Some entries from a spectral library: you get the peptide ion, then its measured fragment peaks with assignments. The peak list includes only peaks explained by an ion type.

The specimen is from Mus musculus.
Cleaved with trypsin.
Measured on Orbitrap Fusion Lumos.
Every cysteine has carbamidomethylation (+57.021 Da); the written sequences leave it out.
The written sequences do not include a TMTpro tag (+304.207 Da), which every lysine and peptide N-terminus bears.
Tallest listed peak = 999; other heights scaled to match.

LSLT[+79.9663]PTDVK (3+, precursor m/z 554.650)
(171.1122 111) (internal-PT-CO)
(181.0967 88) (internal-PT-H2O)
(199.1071 62) (internal-PT)
(296.1232 92) (internal-PTD-H2O)
(305.2137 197) (intact tag)
(314.1339 143) (internal-PTD)
(390.3031 88) (a1)
(418.2977 355) (b1)
(432.2615 39) (y5²⁺)
(451.3192 999) (y1)
(473.7800 62) (y6-H3PO4²⁺)
(487.3191 104) (b2-H2O)
(505.3298 528) (b2)
(550.3875 435) (y2)
(590.4197 85) (a3)
(600.4025 88) (b3-H2O)
(618.4135 261) (b3)
(647.4030 35) (y3-H2O)
(665.4143 370) (y3)
(701.4506 764) (b4-H3PO4)
(748.4532 40) (y4-H2O)
(766.4619 190) (y4)
(845.5034 24) (y5-H2O)
(863.5164 44) (y5)
(899.5516 114) (b6-H3PO4)
(1014.5776 44) (b7-H3PO4)
How sure: 99%

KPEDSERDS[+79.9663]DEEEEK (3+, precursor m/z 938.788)
(305.2140 604) (intact tag)
(451.3195 526) (y1)
(539.8224 107) (b4²⁺)
(580.3615 157) (y2)
(709.4026 218) (y3)
(709.5211 250) (a1)
(737.5156 999) (b1)
(838.4456 173) (y4)
(949.4764 94) (y5-H2O)
(967.4882 375) (y5)
(1069.0098 76) (b13-H3PO4²⁺)
(1078.6375 639) (b4)
(1082.5182 97) (y6)
(1151.5417 238) (y7-H3PO4)
(1422.6698 87) (y9-H3PO4)
(1450.8149 97) (b7)
(1565.8395 415) (b8)
(1634.8604 337) (b9-H3PO4)
(1638.7386 550) (y11-H3PO4)
(1736.7192 124) (y11)
(1749.8853 526) (b10-H3PO4)
(1847.8635 128) (b10)
(1979.8635 246) (y14-H3PO4)
(2266.0542 149) (b14-H3PO4)
(2814.3440 357) (precursor)
How sure: 99%